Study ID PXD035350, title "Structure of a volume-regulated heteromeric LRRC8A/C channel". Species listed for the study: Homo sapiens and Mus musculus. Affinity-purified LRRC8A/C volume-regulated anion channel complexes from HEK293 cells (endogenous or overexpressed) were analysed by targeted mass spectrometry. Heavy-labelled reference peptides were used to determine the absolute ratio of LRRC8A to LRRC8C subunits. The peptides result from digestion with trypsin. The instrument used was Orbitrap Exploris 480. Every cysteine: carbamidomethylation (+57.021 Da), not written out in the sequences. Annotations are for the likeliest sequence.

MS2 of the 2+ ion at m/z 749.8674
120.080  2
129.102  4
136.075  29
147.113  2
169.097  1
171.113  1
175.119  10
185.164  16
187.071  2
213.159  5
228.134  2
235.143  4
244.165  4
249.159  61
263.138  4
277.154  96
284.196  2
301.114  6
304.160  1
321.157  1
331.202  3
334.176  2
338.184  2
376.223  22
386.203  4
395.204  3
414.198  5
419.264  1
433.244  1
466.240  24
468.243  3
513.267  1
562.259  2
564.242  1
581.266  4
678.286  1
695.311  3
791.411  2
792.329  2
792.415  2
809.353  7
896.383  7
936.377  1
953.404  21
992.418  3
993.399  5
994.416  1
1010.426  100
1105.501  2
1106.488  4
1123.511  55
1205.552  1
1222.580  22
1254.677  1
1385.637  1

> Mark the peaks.
y1 +R 175.119
y2 +Y 338.184
y3 +G 395.204
y4 +A 466.240
y5 +D 581.266
y6 +N 695.311
y7 +N 809.353
y8 +S 896.383
y9 +G 953.404
y10 +G 1010.426
y11 +I 1123.511
y11^2 562.259
y12 +V 1222.580
y13 +Y 1385.637
b2 +LY 277.154
b3 +V 376.223
y2-NH3 321.157
y5-NH3 564.242
y6-NH3 678.286
y7-NH3 792.329
y9-NH3 936.377
y10-H2O 992.418
y10-NH3 993.399
y11-H2O 1105.501
y11-NH3 1106.488
y12-NH3 1205.552
a2 249.159
internal-IG 171.113
internal-VI-CO 185.164
internal-DA 187.071
internal-VI 213.159
internal-IGG 228.134
internal-YV-CO 235.143
internal-YV 263.138
internal-NDA 301.114
internal-YVIG 433.244
immonium Y 136.075

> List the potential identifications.
LYVIGGSNNDAGYR (prob. 0.99)

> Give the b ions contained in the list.
b2 and b3.

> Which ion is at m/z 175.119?
m/z: 175.119 | Ion: y1 | Description: the last residue (R), charge 1+

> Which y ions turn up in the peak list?
y1, y2, y3, y4, y5, y6, y7, y8, y9, y10, y11, y12 and y13.

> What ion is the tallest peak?
m/z 1010.426 is y10: the last 10 residues (GGSNNDAGYR), charge 1+.